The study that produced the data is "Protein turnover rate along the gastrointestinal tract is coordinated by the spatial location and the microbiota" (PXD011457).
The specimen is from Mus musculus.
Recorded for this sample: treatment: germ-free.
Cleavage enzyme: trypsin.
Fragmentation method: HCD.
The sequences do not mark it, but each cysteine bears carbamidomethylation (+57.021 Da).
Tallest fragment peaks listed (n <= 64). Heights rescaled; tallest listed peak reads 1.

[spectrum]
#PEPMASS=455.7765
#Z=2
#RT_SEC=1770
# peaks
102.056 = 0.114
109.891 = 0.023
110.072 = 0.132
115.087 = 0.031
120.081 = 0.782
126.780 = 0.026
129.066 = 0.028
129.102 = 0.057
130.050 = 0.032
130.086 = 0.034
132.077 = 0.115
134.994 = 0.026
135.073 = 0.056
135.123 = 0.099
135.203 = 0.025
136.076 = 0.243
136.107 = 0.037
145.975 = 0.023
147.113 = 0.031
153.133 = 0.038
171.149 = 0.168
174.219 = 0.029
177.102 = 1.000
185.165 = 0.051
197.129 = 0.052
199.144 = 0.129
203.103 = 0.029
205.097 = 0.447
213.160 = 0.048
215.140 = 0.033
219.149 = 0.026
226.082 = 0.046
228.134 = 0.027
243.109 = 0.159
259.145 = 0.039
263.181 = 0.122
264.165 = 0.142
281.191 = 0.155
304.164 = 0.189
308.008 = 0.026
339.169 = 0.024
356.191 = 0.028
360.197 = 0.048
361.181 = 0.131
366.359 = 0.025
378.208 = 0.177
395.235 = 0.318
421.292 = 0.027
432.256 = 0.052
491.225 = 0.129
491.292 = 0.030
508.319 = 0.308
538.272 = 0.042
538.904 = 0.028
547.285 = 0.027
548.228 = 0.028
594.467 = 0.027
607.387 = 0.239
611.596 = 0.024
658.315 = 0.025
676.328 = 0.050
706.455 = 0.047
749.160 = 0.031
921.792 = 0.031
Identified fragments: imm. F (120.081); y1-H2O (135.123); y1-NH3 (136.107); y1 (153.133); int VV-CO (171.149); a2 (177.102); int VI-CO (185.165); int VV (199.144); b2 (205.097); int VI (213.160); int IN (228.134); int NQ (243.109); y2-H2O (263.181); y2-NH3 (264.165); y2 (281.191); b3 (304.164); int INQ (356.191); y3-NH3 (378.208); y3 (395.235); y4-NH3 (491.292); y4 (508.319); y5 (607.387); y6 (706.455)
Putative peptide: GFVVINQK(+6)
Conf.: very strong
Error: +0.6 ppm
Intensity explained: 70%
Cleavages seen: 6 of 7
Neutral mass: 909.538 Da